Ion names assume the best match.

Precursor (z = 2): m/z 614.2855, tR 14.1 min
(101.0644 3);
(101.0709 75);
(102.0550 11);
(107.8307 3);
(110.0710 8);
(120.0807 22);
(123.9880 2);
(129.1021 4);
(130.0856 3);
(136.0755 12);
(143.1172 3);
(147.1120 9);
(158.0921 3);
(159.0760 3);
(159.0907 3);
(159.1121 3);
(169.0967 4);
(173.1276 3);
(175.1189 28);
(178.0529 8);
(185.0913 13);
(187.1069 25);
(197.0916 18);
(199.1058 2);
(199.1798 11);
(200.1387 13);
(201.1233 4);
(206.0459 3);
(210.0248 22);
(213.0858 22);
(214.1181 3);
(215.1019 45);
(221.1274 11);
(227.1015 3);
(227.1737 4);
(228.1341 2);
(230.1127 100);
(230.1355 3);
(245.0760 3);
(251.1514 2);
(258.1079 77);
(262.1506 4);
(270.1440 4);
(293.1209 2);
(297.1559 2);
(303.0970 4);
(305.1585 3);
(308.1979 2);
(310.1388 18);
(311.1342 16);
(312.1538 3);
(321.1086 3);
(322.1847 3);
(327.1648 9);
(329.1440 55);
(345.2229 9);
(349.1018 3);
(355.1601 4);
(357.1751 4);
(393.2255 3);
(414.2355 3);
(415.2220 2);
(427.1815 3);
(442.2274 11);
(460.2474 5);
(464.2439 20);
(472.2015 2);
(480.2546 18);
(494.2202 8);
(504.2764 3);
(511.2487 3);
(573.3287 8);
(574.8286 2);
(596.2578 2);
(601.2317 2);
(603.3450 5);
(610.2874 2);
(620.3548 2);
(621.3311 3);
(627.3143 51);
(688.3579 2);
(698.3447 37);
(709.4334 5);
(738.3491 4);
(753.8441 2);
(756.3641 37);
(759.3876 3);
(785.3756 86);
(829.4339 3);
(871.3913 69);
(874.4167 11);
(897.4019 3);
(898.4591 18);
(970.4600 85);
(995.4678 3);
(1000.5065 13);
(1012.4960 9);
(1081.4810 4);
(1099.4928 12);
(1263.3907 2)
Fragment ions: y1 +R = 175.12; y2 +F = 322.18; y3 +A = 393.23; y4 +S = 480.25; y5 +F = 627.31; y6 +E = 756.36; y7 +D = 871.39; y8 +V = 970.46; y9 +E = 1099.49; b2 +[Carbamidomethyl]-AE = 258.11; b3 +V = 357.18; b4 +D = 472.20; y1-NH3 = 158.09; y2-NH3 = 305.16; y6-H2O = 738.35; y9-H2O = 1081.48; a1 = 101.07; a2 = 230.11; int(SA) = 159.08; int(VD-CO) = 187.11; int(VD) = 215.10; int(DE) = 245.08; Imm-E = 102.06; Imm-F = 120.08
Potential peptides:
1. [Carbamidomethyl]-AEVDEFSAFR, likely
2. AE[Carbamidomethyl]VDEFSAFR, unlikely
The fragments leave the site open.
Protein match: Translocon-associated protein subunit gamma (ssr3, Q55GT5)
Taxon: Dictyostelium discoideum
Observed mass: 1226.556 Da

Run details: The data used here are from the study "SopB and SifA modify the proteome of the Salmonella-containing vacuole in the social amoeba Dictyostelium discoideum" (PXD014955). The study covers Dictyostelium discoideum and Salmonella enterica subsp. enterica serovar Typhimurium str. 14028S. Recorded for this sample: fraction: gel slice 1. The enzyme used for digestion was trypsin. The mass spectrometer used was Q Exactive, with HCD as the fragmentation method.